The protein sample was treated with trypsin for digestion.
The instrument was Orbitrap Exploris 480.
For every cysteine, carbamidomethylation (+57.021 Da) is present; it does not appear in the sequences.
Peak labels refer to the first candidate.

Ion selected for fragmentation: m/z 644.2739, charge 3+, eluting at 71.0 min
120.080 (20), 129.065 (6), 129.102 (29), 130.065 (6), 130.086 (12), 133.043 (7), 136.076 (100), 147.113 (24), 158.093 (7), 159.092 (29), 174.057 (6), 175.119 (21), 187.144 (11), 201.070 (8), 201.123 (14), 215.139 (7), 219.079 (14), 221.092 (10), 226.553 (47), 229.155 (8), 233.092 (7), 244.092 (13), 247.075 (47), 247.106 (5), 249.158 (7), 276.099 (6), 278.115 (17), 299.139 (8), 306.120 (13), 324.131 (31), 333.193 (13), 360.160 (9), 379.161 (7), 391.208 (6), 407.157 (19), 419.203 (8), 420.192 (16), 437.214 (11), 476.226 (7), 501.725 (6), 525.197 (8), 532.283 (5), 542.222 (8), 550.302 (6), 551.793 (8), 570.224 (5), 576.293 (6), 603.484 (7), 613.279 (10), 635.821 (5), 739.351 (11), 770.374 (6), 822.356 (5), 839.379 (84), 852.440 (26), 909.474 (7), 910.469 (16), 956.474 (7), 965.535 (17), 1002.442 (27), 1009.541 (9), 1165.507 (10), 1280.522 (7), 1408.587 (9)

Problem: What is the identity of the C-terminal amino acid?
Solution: The residue is arginine (R).

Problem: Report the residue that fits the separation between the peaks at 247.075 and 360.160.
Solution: The observed gap, 113.085, agrees with the residue mass of leucine or isoleucine (L/I), 113.084.

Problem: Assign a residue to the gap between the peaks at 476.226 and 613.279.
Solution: The spacing comes out at 137.053. That corresponds to histidine (H), residue mass 137.059.

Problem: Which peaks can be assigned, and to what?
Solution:
175.119,y1
476.226,y3
613.279,y4
839.379,y6
420.192,y6^2+
1002.442,y7
501.725,y7^2+
1165.507,y8
1280.522,y9
1408.587,y11
247.075,b2
360.160,b3
158.093,y1-NH3
822.356,y6-NH3
219.079,a2
129.065,int(GA)
221.092,int(YG)
244.092,int(GAD)
407.157,int(YGAD)
136.076,imm(Y)
159.092,imm(W)

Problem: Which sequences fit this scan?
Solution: {"MDIYGADYYPEHWDR": 0.99}